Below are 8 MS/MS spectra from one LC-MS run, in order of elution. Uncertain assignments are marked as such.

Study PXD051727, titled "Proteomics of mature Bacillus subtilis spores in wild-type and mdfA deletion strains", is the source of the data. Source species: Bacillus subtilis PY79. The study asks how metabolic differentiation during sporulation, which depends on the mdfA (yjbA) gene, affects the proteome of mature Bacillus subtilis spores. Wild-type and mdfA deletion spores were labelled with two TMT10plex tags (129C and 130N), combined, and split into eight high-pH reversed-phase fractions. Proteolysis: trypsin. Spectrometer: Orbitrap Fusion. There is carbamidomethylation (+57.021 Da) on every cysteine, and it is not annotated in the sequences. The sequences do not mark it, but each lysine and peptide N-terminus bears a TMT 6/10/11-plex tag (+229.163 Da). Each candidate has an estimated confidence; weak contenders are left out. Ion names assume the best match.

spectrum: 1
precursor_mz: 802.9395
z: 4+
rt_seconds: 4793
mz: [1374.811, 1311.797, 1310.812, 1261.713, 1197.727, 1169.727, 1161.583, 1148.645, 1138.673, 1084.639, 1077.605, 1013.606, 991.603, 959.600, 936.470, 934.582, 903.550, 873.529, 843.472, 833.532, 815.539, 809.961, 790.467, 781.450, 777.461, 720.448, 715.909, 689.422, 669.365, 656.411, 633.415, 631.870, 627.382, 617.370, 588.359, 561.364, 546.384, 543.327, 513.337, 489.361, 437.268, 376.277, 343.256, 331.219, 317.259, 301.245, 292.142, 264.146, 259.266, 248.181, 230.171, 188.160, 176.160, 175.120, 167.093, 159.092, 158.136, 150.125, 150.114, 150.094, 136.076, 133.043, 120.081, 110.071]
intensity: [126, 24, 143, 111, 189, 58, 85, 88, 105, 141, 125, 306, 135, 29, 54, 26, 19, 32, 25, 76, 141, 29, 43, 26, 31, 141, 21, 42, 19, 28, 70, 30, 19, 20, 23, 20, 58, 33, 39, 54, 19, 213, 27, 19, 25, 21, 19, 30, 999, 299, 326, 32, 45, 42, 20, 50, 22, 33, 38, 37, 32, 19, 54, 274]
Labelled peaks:
| m/z | ion |
|---|---|
| 376.277 | y1 +K |
| 489.361 | y2 +L |
| 546.384 | y3 +G |
| 633.415 | y4 +S |
| 720.448 | y5 +S |
| 833.532 | y6 +I |
| 934.582 | y7 +T |
| 991.603 | y8 +G |
| 1138.673 | y9 +F |
| 343.256 | b1 +L |
| 815.539 | b3 +KD |
| 1077.605 | b5 +M(ox)D |
| 1148.645 | b6 +A |
| 1374.811 | b8 +II |
| 1013.606 | b5-64 |
| 1084.639 | b6-64 |
| 1197.727 | b7-64 |
| 1310.812 | b8-64 |
| 292.142 | internal PGH |
| 110.071 | H immonium |
| 120.081 | F immonium |
| 133.043 | C(cam) immonium |
| 159.092 | W immonium |
| 230.171 | cleaved tag |
Likeliest peptide: LKDM(ox)DAIIWGCPGHFGTISSGLK as its M+2 isotope
Est. probability: 99%
Calculated mass: 3205.7236 Da | Bond coverage: 14 of 22 | Protein match: Uncharacterized protein YhcB (yhcB, P54586) | Observed mass: 3207.729 Da (M+2 peak)

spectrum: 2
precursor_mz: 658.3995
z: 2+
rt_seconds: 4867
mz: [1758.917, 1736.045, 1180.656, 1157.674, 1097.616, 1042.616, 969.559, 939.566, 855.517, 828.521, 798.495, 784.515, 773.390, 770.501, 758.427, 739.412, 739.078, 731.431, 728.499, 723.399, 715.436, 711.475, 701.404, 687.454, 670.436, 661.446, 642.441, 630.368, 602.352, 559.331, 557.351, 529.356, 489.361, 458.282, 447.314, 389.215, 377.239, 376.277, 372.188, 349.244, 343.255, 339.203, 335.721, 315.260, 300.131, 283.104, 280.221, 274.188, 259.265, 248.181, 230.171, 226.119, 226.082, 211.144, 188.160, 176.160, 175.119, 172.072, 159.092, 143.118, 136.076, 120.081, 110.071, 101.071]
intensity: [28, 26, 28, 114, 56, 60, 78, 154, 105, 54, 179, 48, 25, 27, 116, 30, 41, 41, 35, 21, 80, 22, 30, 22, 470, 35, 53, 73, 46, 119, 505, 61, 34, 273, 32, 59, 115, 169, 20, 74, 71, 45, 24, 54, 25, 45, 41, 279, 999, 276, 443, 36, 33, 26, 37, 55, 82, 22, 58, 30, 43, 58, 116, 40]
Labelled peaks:
| m/z | ion |
|---|---|
| 175.119 | y1 +R |
| 274.188 | y2 +V |
| 389.215 | y3 +N(deam) |
| 939.566 | y8 |
| 377.239 | b1 +F |
| 602.352 | b3 +PQ |
| 715.436 | b4 +L |
| 828.521 | b5 +L |
| 1042.616 | b7 +VN(deam) |
| 372.188 | y3-17 |
| 349.244 | a1 |
| 101.071 | Q immonium |
| 120.081 | F immonium |
| 230.171 | cleaved tag |
Likeliest peptide: FPQLLVN(deam)VR
Est. probability: 99%
Calculated mass: 1314.7863 Da | Precursor error: -1.4 ppm | Bond coverage: 7 of 8 | Protein match: Phosphoglucosamine mutase (glmM, O34824) | Observed mass: 1314.784 Da

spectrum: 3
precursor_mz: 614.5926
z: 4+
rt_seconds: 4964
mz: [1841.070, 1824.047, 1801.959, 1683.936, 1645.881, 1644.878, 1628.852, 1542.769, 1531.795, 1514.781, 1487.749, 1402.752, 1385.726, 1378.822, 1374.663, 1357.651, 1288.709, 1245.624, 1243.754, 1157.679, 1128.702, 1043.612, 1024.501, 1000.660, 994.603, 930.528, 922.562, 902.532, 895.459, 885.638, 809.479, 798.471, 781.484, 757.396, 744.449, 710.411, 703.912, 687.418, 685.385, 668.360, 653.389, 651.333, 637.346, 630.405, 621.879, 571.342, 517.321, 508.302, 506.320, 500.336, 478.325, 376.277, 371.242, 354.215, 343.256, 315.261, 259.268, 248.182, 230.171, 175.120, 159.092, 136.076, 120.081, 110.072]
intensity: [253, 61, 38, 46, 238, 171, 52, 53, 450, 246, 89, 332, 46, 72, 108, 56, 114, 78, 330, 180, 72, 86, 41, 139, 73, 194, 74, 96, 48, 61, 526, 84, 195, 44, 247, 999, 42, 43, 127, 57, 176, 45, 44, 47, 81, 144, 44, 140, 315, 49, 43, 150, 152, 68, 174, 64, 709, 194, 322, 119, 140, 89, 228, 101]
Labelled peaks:
| m/z | ion |
|---|---|
| 175.120 | y1 +R |
| 371.242 | y3 +PV |
| 508.302 | y4 +H |
| 637.346 | y5 +E |
| 994.603 | y6 +K |
| 1288.709 | y8 +MY |
| 1402.752 | y9 +N |
| 1531.795 | y10 +E |
| 1644.878 | y11 +I |
| 343.256 | b1 +L |
| 506.320 | b2 +Y |
| 653.389 | b3 +F |
| 710.411 | b4 +G |
| 809.479 | b5 +V |
| 922.562 | b6 +I |
| 354.215 | y3-17 |
| 1385.726 | y9-17 |
| 1514.781 | y10-17 |
| 757.396 | y10-18^2 |
| 315.261 | a1 |
| 478.325 | a2 |
| 781.484 | a5 |
| 110.072 | H immonium |
| 120.081 | F immonium |
| 136.076 | Y immonium |
| 230.171 | cleaved tag |
| 1645.881 | y11 13C |
Likeliest peptide: LYFGVIENMYKEHPVR as its M+2 isotope
Est. probability: 99%
Calculated mass: 2452.3343 Da | Bond coverage: 13 of 15 | Protein match: Uncharacterized zinc protease YmfH (ymfH, O31766) | Observed mass: 2454.341 Da (M+2 peak)

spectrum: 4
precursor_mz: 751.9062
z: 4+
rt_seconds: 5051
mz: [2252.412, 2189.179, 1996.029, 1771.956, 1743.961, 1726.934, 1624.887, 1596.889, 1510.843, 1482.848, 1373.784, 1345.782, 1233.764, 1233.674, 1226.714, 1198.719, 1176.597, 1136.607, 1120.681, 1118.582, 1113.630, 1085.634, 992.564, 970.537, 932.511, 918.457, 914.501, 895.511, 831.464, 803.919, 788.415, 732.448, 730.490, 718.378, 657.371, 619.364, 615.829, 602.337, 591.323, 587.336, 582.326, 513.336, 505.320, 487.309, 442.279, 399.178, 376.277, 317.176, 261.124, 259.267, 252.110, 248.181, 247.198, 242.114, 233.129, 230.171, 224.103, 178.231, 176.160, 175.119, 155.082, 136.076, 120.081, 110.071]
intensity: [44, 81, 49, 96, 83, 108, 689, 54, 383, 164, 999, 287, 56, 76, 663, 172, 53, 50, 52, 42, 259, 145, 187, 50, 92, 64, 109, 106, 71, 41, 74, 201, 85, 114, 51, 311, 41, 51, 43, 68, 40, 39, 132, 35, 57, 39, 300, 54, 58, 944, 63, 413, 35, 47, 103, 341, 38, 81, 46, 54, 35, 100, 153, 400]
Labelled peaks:
| m/z | ion |
|---|---|
| 376.277 | y1 +K |
| 505.320 | y2 +E |
| 619.364 | y3 +N |
| 732.448 | y4 +L |
| 895.511 | y5 +Y |
| 992.564 | y6 +P |
| 1233.674 | y9 +PGS |
| 2189.179 | y17 |
| 1113.630 | b7 |
| 1226.714 | b8 +L |
| 1373.784 | b9 +F |
| 1510.843 | b10 +H |
| 1624.887 | b11 +N |
| 1771.956 | b12 +F |
| 591.323 | b12^3 |
| 487.309 | y2-18 |
| 602.337 | y3-17 |
| 1996.029 | b15-17 |
| 1085.634 | a7 |
| 1198.719 | a8 |
| 1345.782 | a9 |
| 1482.848 | a10 |
| 1596.889 | a11 |
| 1743.961 | a12 |
| 155.082 | internal PG |
| 224.103 | internal PGS-18 |
| 233.129 | internal PY-28 |
| 242.114 | internal PGS |
| 252.110 | internal HN |
| 261.124 | internal PY |
| 399.178 | internal FHN |
| 110.071 | H immonium |
| 120.081 | F immonium |
| 136.076 | Y immonium |
| 230.171 | cleaved tag |
Likeliest peptide: LDRW(ox)TPVLFHNFPGSPYLNEK
Est. probability: 60%
Lower-ranked matches: LDRWTP(ox)VLFHNFPGSPYLNEK [10%]; something else [30%]
Observed mass: 3003.596 Da

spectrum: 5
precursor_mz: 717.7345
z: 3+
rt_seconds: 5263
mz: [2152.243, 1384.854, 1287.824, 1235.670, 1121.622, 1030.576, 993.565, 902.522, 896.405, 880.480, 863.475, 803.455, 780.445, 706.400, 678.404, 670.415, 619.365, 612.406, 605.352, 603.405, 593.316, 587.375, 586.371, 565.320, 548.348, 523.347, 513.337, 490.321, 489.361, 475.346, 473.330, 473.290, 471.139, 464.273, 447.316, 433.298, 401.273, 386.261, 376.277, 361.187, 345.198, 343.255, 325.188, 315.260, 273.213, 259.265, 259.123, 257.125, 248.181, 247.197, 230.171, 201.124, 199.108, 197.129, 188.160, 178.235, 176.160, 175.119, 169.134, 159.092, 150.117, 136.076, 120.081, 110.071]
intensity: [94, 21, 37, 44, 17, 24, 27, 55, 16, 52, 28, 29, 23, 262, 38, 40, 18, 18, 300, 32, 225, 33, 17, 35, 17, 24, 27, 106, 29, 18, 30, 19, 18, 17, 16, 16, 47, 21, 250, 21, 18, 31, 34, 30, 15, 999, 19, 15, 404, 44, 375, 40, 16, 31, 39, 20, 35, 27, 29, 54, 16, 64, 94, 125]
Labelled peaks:
| m/z | ion |
|---|---|
| 376.277 | y1 +K |
| 490.321 | y2 +N |
| 603.405 | y3 +L |
| 880.480 | y5 +M(diox)N |
| 993.565 | y6 +L |
| 1121.622 | y7 +Q |
| 464.273 | b2 +SF |
| 593.316 | b3 +E |
| 706.400 | b4 +I |
| 803.455 | b5 +P |
| 902.522 | b6 +V |
| 1030.576 | b7 +Q |
| 473.290 | y2-17 |
| 565.320 | a3 |
| 678.404 | a4 |
| 325.188 | internal PVQ |
| 120.081 | F immonium |
| 230.171 | cleaved tag |
Likeliest peptide: SFEIPVQQLM(diox)NLNK
Est. probability: 90%
Calculated mass: 2150.1811 Da | Precursor error: +0.3 ppm | Bond coverage: 11 of 13 | Protein match: Uncharacterized protein YkzQ (ykzQ, C0H403) | Observed mass: 2150.182 Da

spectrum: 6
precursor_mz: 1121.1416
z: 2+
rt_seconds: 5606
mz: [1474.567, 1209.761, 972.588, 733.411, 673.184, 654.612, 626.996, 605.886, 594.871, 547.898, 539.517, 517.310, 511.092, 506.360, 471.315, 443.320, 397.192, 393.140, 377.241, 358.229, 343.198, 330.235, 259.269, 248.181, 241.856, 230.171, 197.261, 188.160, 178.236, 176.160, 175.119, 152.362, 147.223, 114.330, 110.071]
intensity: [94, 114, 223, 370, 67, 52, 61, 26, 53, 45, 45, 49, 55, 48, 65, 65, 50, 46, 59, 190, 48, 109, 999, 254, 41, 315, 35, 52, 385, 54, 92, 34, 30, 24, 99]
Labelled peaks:
| m/z | ion |
|---|---|
| 175.119 | y1 +R |
| 517.310 | y5 |
| 972.588 | y9 |
| 358.229 | b1 +Q |
| 471.315 | b2 +I |
| 733.411 | b4 +FD |
| 330.235 | a1 |
| 443.320 | a2 |
| 343.198 | internal TQI |
| 110.071 | H immonium |
| 230.171 | cleaved tag |
Likeliest peptide: QIFDIHGLDTQIIAASIR as its M+1 isotope
Est. probability: 85%
Lower-ranked matches: something else [15%]
Calculated mass: 2239.2528 Da | Bond coverage: 6 of 17 | Protein match: Transaldolase (tal, P19669) | Observed mass: 2240.269 Da (M+1 peak)

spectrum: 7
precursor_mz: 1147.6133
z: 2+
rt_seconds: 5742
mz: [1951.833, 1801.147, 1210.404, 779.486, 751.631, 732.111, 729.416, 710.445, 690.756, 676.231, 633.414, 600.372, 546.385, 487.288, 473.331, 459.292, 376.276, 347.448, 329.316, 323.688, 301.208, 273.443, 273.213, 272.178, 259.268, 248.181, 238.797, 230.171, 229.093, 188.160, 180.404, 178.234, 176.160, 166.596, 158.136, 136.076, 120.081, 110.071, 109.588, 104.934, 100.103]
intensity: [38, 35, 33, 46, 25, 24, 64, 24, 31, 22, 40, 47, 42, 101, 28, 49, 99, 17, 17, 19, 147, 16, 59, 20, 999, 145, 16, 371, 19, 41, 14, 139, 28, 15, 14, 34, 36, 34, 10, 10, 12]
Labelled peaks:
| m/z | ion |
|---|---|
| 376.276 | y1 +K |
| 546.385 | y3 +GL |
| 633.414 | y4 +S |
| 301.208 | b1 +A |
| 487.288 | b2 +W |
| 600.372 | b3 +L |
| 729.416 | b4 +E |
| 273.213 | a1 |
| 459.292 | a2 |
| 120.081 | F immonium |
| 136.076 | Y immonium |
| 230.171 | cleaved tag |
Likeliest peptide: AWLEEGSYNFSFSGLK as its M+1 isotope
Est. probability: 75%
Lower-ranked matches: something else [25%]
Observed mass: 2293.212 Da (M+1 peak)

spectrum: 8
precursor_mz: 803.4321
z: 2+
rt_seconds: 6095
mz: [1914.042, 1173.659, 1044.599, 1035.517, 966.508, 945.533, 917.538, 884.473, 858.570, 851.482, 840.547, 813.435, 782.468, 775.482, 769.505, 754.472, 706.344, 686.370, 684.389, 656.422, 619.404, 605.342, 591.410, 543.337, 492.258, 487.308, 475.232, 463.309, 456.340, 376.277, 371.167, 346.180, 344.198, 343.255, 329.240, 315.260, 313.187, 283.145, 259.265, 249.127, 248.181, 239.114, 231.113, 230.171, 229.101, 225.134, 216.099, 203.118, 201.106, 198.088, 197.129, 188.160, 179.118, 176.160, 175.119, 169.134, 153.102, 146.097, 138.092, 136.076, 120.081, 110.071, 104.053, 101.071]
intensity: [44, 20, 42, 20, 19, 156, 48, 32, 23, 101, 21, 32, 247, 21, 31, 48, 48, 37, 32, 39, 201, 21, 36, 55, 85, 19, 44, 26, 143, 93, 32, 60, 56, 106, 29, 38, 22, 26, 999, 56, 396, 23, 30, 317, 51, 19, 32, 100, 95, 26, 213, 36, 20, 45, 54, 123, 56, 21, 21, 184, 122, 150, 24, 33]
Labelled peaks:
| m/z | ion |
|---|---|
| 249.127 | y2 +MV |
| 346.180 | y3 +P |
| 343.255 | b1 +L |
| 456.340 | b2 +L |
| 619.404 | b3 +Y |
| 782.468 | b4 +Y |
| 945.533 | b5 +Y |
| 1044.599 | b6 +V |
| 315.260 | a1 |
| 591.410 | a3 |
| 754.472 | a4 |
| 917.538 | a5 |
| 101.071 | Q immonium |
| 104.053 | M immonium |
| 136.076 | Y immonium |
| 230.171 | cleaved tag |
Likeliest peptide: LLYYYVQSPMV as its M+1 isotope
Est. probability: 85%
Lower-ranked matches: LLYYYVQ(deam)SPMV [15%]
Calculated mass: 1603.8523 Da | Bond coverage: 8 of 10 | Protein match: Putative aminopeptidase YhfE (yhfE, O07603) | Observed mass: 1604.850 Da (M+1 peak)